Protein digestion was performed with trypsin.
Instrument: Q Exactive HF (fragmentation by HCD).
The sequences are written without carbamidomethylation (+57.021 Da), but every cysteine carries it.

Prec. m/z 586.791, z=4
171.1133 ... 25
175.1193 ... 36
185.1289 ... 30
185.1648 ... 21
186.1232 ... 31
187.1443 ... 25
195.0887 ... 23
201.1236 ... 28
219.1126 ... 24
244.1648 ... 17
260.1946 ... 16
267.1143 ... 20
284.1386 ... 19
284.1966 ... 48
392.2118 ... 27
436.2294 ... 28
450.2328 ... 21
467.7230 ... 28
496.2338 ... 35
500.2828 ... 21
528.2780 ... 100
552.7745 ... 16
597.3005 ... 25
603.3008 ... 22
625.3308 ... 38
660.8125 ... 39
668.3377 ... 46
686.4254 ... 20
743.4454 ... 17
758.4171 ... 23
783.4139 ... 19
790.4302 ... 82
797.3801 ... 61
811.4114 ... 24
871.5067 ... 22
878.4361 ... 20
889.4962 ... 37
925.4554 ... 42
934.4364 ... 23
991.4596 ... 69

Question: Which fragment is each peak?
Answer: 171.1133 = int. IG, 175.1193 = y(1), 195.0887 = int. GH, 219.1126 = int. AF, 284.1386 = int. PW, 450.2328 = y(4), 467.7230 = y(8)++, 496.2338 = y(9)++, 500.2828 = a(4), 528.2780 = b(4), 552.7745 = y(10)++, 597.3005 = y(5), 603.3008 = y(11)++, 625.3308 = b(5), 660.8125 = y(12)++, 668.3377 = y(6), 783.4139 = a(6), 797.3801 = y(7), 811.4114 = b(6), 925.4554 = b(7), 934.4364 = y(8), 991.4596 = y(9)

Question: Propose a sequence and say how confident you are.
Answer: {"ERLEPWNVDTIGHEAFSTSR": "99%"}